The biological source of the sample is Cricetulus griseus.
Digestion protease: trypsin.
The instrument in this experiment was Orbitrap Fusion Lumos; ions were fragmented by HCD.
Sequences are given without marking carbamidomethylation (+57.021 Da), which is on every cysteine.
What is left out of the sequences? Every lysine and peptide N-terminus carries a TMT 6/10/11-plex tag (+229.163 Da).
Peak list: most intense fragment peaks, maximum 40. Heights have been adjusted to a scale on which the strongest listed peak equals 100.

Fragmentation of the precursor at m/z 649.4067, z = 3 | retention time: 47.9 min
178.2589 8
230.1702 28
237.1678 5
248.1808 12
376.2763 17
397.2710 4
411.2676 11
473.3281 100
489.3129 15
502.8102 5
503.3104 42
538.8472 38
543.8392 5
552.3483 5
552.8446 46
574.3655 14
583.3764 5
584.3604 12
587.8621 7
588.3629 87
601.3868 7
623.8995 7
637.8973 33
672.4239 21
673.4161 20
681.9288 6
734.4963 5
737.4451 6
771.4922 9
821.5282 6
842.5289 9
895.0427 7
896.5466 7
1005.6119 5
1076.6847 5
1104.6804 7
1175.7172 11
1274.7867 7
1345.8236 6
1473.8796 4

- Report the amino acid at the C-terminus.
  Lysine (K)

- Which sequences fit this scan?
  FKSPSVAVAQPK (0.99)

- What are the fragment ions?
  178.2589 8 unknown
230.1702 28 whole tag
237.1678 5 y2^2
248.1808 12 unknown
376.2763 17 y1
397.2710 4 unknown
411.2676 11 b3^2
473.3281 100 y2
489.3129 15 unknown
502.8102 5 unknown
503.3104 42 b5^2
538.8472 38 unknown
543.8392 5 b6-H2O^2
552.3483 5 unknown
552.8446 46 b6^2
574.3655 14 unknown
583.3764 5 y3-H2O
584.3604 12 y3-NH3
587.8621 7 unknown
588.3629 87 b7^2
601.3868 7 y3
623.8995 7 unknown
637.8973 33 b8^2
672.4239 21 y4
673.4161 20 b9^2
681.9288 6 unknown
734.4963 5 b2
737.4451 6 b10^2
771.4922 9 y5
821.5282 6 b3
842.5289 9 y6
895.0427 7 unknown
896.5466 7 unknown
1005.6119 5 b5
1076.6847 5 a6
1104.6804 7 b6
1175.7172 11 b7
1274.7867 7 b8
1345.8236 6 b9
1473.8796 4 b10